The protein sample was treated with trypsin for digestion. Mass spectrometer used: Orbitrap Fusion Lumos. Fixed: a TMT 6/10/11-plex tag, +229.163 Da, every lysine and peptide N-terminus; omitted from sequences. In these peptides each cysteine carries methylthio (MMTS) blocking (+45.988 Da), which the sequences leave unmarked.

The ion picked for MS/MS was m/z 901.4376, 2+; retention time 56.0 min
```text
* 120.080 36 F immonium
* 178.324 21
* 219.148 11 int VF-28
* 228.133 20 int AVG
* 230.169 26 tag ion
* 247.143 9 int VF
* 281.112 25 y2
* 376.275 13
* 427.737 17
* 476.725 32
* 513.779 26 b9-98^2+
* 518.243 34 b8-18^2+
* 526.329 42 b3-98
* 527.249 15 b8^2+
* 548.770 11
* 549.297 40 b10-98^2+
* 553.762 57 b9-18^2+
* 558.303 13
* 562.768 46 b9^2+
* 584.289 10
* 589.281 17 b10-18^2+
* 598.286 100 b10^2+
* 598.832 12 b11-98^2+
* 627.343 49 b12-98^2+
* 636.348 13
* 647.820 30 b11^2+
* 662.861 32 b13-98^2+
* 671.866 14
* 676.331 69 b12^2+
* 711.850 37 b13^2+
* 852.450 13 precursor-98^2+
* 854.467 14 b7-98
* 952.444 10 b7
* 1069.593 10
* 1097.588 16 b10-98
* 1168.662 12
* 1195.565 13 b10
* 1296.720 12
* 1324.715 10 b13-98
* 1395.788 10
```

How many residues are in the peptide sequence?
Number of residues: 16.

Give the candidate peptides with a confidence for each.
1. RGT[Phospho]GGVDTAAVGAVFD: 0.99

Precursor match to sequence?
The deviation from the calculated m/z of 901.4378 is -0.2 ppm.